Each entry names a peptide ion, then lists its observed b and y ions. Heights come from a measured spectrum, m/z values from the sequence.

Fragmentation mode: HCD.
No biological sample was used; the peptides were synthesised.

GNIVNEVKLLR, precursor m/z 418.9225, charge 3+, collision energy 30
172.0717 45 b2
175.1190 12 y1
285.1557 5 b3
288.2030 11 y2
314.7289 6 y5(2+)
379.2502 9 y6(2+)
401.2871 27 y3
436.2716 100 y7(2+)
485.8058 86 y8(2+)
529.3820 41 y4
542.3478 25 y9(2+)
628.4504 37 y5
757.4930 23 y6
871.5359 30 y7
970.6044 5 y8

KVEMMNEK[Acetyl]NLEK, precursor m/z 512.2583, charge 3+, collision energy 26
147.1128 51 y1
228.1707 5 b2
276.1554 26 y2
337.1976 15 y5(2+)
357.2133 27 b3
389.2395 26 y3
401.7189 7 y6(2+)
458.7404 7 y7(2+)
488.2537 100 b4
503.2824 88 y4
589.7808 5 y9(2+)
619.2942 61 b5
630.3098 4 b10(2+)
673.3879 77 y5
733.3372 35 b6
802.4305 50 y6
862.3798 48 b7
916.4734 35 y7
1146.5282 5 b9

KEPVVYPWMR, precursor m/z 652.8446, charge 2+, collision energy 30
175.1190 13 y1
258.1448 15 b2
355.1976 2 b3
407.2289 4 b7(2+)
454.2660 4 b4
524.2759 72 y8(2+)
553.3344 4 b5
588.7972 4 y9(2+)
589.2915 35 y4
716.3978 2 b6
752.3549 36 y5
851.4233 42 y6
950.4917 11 y7
1047.5444 100 y8
1176.5870 17 y9

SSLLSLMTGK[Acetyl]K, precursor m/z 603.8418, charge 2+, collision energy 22
147.1128 14 y1
175.0713 6 b2
288.1554 41 b3
317.2183 3 y2
374.2398 18 y3
401.2395 33 b4
460.2677 7 y8(2+)
475.2875 28 y4
488.2715 12 b5
516.8098 22 y9(2+)
560.3257 2 y10(2+)
601.3555 9 b6
606.3279 44 y5
719.4120 30 y6
732.3961 7 b7
806.4440 100 y7
833.4437 5 b8
919.5281 38 y8
1032.6122 7 y9
1060.5707 7 b10

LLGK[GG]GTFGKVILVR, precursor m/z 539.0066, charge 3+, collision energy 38
175.1190 77 y1
227.1754 23 b2
274.1874 14 y2
284.1969 4 b3
387.2714 42 y3
466.3080 8 y8(2+)
500.3555 81 y4
516.8318 3 y9(2+)
545.3426 41 y10(2+)
599.4239 73 y5
666.4115 45 y11(2+)
694.9222 66 y12(2+)
751.4643 24 y13(2+)
784.5403 65 y7
931.6088 53 y8
1032.6564 22 y9
1089.6779 100 y10

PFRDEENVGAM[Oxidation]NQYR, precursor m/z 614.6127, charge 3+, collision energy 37
175.1190 19 y1
245.1284 2 b2
258.6319 4 b4(2+)
323.1532 7 b5(2+)
338.1823 15 y2
364.1632 4 y5(2+)
387.6745 19 b6(2+)
399.6818 2 y6(2+)
401.2296 4 b3
444.6960 46 b7(2+)
466.2408 10 y3
477.7267 2 y8(2+)
494.2302 2 b8(2+)
516.2565 11 b4
522.7409 3 b9(2+)
580.2838 40 y4
645.2991 13 b5
727.3192 16 y5
774.3417 51 b6
798.3563 11 y6
799.3548 4 y13(2+)
855.3777 48 y7
872.8890 2 y14(2+)
888.3846 100 b7
954.4462 3 y8
987.4531 4 b8
1044.4745 8 b9
1115.5116 3 b10

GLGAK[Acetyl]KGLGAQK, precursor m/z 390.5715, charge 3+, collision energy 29
147.1128 15 y1
171.1128 21 b2
228.1343 5 b3
275.1714 6 y2
299.1714 28 b4
346.2085 3 y3
351.2189 2 y7(2+)
403.2299 15 y4
436.2716 29 y8(2+)
471.7902 12 y9(2+)
500.3009 100 y10(2+)
516.3140 4 y5
573.3355 43 y6
597.3719 9 b6
654.3933 4 b7
701.4304 32 y7
871.5359 7 y8

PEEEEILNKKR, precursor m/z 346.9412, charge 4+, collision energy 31
175.1190 20 y1
227.1026 45 b2
273.1795 34 y4(2+)
303.2139 16 y2
329.7216 100 y5(2+)
356.1452 30 b3
386.2636 32 y6(2+)
431.3089 30 y3
450.7849 2 y7(2+)
485.1878 23 b4
545.3518 56 y4
614.2304 7 b5
658.4359 20 y5

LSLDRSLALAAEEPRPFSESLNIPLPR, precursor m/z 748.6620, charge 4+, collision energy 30
175.1190 5 y1
201.1234 5 b2
241.6579 13 y4(2+)
272.1717 8 y2
385.2558 3 y3
428.7480 3 b8(2+)
482.3085 100 y4
485.2900 4 b9(2+)
520.8086 5 b10(2+)
556.3271 3 b11(2+)
595.3926 9 y5
620.8484 2 b12(2+)
685.3774 4 y12(2+)
709.4355 19 y6
785.4516 4 b7
811.9543 18 y14(2+)
837.4465 8 b23(3+)
856.4887 16 b8
860.4730 1 b16(2+)
876.4756 4 y15(2+)
931.1749 3 y25(3+)
934.0073 2 b17(2+)
940.9969 10 y16(2+)
969.5728 9 b9
976.5154 11 y17(2+)
977.5233 8 b18(2+)
1012.0340 9 y18(2+)
1040.6099 6 b10
1042.0446 10 b19(2+)
1068.5760 1 y19(2+)
1085.5605 15 b20(2+)
1111.6470 2 b11
1142.1027 8 b21(2+)
1199.1240 22 b22(2+)
1255.6661 2 b23(2+)
1369.7322 4 b13

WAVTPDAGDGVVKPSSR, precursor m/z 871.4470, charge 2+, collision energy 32
175.1190 17 y1
258.1237 67 b2
357.1921 26 b3
446.2358 50 y4
458.2398 8 b4
536.7909 12 y11(2+)
574.3307 17 y5
594.3044 9 y12(2+)
642.8307 66 y13(2+)
673.3992 15 y6
693.3546 30 y14(2+)
742.8888 9 y15(2+)
829.4890 43 y8
944.5160 5 y9
1001.5374 21 y10
1072.5746 21 y11
1187.6014 12 y12
1284.6543 100 y13
1385.7019 28 y14
1484.7704 5 y15